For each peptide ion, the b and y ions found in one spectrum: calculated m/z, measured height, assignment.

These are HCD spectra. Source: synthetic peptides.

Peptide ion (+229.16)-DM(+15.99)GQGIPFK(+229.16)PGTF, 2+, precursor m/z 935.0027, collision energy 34
166.086 3 = y1; 267.134 11 = y2
324.155 3 = y3; 345.197 68 = b1
421.208 32 = y4; 492.233 8 = b2
549.254 5 = b3; 677.313 11 = b4
724.902 64 = b9++; 734.334 29 = b5
778.466 33 = y5; 801.939 3 = b11++
847.418 42 = b6; 852.463 6 = b12++
925.534 5 = y6; 1022.587 100 = y7
1091.539 5 = b8; 1135.671 5 = y8
1192.693 8 = y9; 1320.751 2 = y10
1377.773 6 = y11; 1448.797 2 = b9

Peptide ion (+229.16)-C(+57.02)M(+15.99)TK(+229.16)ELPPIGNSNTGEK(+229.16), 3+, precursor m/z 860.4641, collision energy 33
376.276 17 = y1; 390.201 5 = b1
498.275 3 = b4++; 505.318 4 = y2
562.340 13 = y3; 562.796 40 = b5++
619.338 75 = b6++; 623.335 7 = y10++
663.387 12 = y4; 667.864 25 = b7++
671.862 100 = y11++; 716.391 2 = b8++
728.404 2 = y12++; 772.933 11 = b9++
777.430 10 = y5; 801.443 5 = b10++
858.465 4 = b11++; 864.462 11 = y6
901.981 3 = b12++; 959.002 3 = b13++
971.554 5 = y14++; 978.505 7 = y7
1035.527 24 = y8; 1124.584 5 = b5
1148.611 4 = y9; 1237.668 12 = b6
1245.664 14 = y10; 1342.716 28 = y11

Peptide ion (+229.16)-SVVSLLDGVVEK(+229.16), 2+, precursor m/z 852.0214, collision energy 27
317.202 19 = b1; 376.276 48 = y1
416.271 42 = b2; 505.318 29 = y2
515.339 55 = b3; 602.371 23 = b4
604.387 32 = y3; 703.455 6 = y4
715.455 32 = b5; 760.477 100 = y5
828.539 26 = b6; 875.504 29 = y6
943.566 65 = b7; 988.588 19 = y7
1000.588 3 = b8; 1099.656 13 = b9
1101.672 10 = y8; 1188.704 19 = y9
1198.724 10 = b10; 1287.772 10 = y10
1327.767 6 = b11

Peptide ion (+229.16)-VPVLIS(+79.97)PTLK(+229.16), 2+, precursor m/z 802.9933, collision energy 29
329.239 100 = b1; 376.276 25 = y1
426.291 2 = b2; 489.360 7 = y2
525.360 8 = b3; 638.444 12 = b4
638.878 16 = y9++; 687.460 59 = y4
751.528 11 = b5; 854.459 4 = y5
967.543 3 = y6; 1080.627 2 = y7
1276.748 18 = y9

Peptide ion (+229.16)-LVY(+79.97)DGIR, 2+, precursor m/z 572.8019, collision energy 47
175.119 81 = y1; 288.203 11 = y2
343.254 51 = b1; 345.224 100 = y3
442.323 41 = b2; 460.251 4 = y4
685.352 8 = b3; 703.281 2 = y5
800.379 19 = b4; 802.349 4 = y6
857.401 8 = b5

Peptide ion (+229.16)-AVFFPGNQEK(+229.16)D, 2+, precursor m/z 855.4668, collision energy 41
301.207 96 = b1; 400.276 100 = b2
491.303 26 = y2; 508.764 2 = y7++
547.344 98 = b3; 620.345 15 = y3
694.413 34 = b4; 748.404 9 = y4
788.948 2 = b10++; 848.487 3 = b6
862.447 10 = y5; 919.468 14 = y6
962.530 4 = b7; 1016.521 61 = y7
1090.588 2 = b8; 1163.589 11 = y8
1219.631 3 = b9; 1310.658 7 = y9
1409.726 3 = y10

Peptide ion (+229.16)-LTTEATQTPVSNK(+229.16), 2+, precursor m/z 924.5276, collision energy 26
343.254 33 = b1; 376.276 22 = y1
444.302 22 = b2; 490.319 11 = y2
545.350 11 = b3; 577.351 33 = y3
674.392 44 = b4; 745.429 33 = b5
773.472 100 = y5; 846.477 33 = b6
874.520 44 = y6; 974.536 33 = b7
1002.578 22 = y7; 1075.583 67 = b8
1103.626 22 = y8; 1174.663 22 = y9
1271.704 11 = b10; 1505.801 22 = y12

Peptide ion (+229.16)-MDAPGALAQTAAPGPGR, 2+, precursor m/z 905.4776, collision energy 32
175.119 10 = y1; 329.193 3 = y3
361.211 17 = b1; 386.215 3 = y4
476.238 100 = b2; 483.267 25 = y5
547.275 43 = b3; 554.305 7 = y6
625.342 5 = y7; 632.344 4 = y14++
644.328 2 = b4; 701.349 5 = b5
726.389 9 = y8; 772.386 14 = b6
854.448 7 = y9; 885.470 11 = b7
925.485 13 = y10; 956.507 9 = b8
1038.569 9 = y11; 1084.566 7 = b9
1109.606 5 = y12; 1166.628 8 = y13
1185.614 7 = b10; 1256.651 10 = b11
1263.680 58 = y14; 1327.688 18 = b12
1334.718 54 = y15; 1449.745 16 = y16

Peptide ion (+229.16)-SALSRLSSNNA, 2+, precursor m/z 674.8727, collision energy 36
204.098 25 = y2; 317.202 61 = b1
318.141 7 = y3; 372.732 50 = b5++
388.239 43 = b2; 405.173 7 = y4
429.274 11 = b6++; 472.790 14 = b7++
501.323 68 = b3; 516.306 11 = b8++
573.327 68 = b9++; 588.355 32 = b4
630.349 100 = b10++; 761.390 7 = y7
848.422 18 = y8; 961.506 25 = y9
1032.543 43 = y10

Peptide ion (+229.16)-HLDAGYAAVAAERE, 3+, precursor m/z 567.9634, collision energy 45
148.060 6 = y1; 184.118 3 = b1++
240.660 4 = b2++; 288.143 5 = y5++
298.174 56 = b3++; 304.162 22 = y2
333.692 26 = b4++; 362.203 74 = b5++
367.229 59 = b1; 433.204 5 = y3
443.735 7 = b6++; 479.253 4 = b7++
480.313 17 = b2; 504.241 30 = y4
575.278 64 = y5; 595.340 54 = b3
666.377 22 = b4; 674.347 28 = y6
723.399 100 = b5; 745.384 29 = y7
816.421 15 = y8; 886.462 14 = b6
957.499 7 = b7; 979.484 3 = y9
1028.536 2 = b8

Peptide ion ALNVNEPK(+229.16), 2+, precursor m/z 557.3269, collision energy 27
185.128 6 = b2; 299.171 36 = b3
358.711 1 = y4++; 376.276 5 = y1
398.240 14 = b4; 465.266 7 = y6++
473.328 100 = y2; 512.283 5 = b5
602.371 18 = y3; 641.325 14 = b6
716.414 55 = y4; 815.482 12 = y5
929.525 4 = y6

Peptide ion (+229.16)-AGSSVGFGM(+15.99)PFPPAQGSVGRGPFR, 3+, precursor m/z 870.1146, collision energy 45
120.081 65 = immonium F; 175.119 32 = y1
210.124 2 = y3++; 301.207 19 = b1
345.196 4 = y6++; 358.229 12 = b2
394.730 4 = y7++; 419.240 6 = y3
438.246 2 = y8++; 445.261 23 = b3
466.757 2 = y9++; 476.262 19 = y4
532.293 61 = b4; 566.305 2 = y11++
614.831 10 = y12++; 631.361 41 = b5
632.363 14 = y5; 663.357 16 = y13++
688.383 100 = b6; 689.384 35 = y6
785.418 4 = y15++; 788.453 2 = y7
835.451 31 = b7; 875.485 3 = y8
887.446 3 = y17++; 892.473 83 = b8
932.506 4 = y9; 1039.508 5 = b9
1060.565 2 = y10; 1131.602 2 = y11
1228.655 5 = y12; 1325.707 5 = y13

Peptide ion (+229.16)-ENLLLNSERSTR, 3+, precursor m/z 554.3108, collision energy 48
175.119 26 = y1; 260.154 6 = y4++
276.167 5 = y2; 359.213 28 = b1
363.199 13 = y3; 368.191 1 = y6++
473.256 100 = b2; 481.754 2 = y8++
519.300 1 = y4; 538.296 2 = y9++
586.340 51 = b3; 594.838 1 = y10++
651.860 1 = y11++; 699.424 14 = b4
735.374 1 = y6; 812.508 2 = b5
849.417 1 = y7; 962.501 1 = y8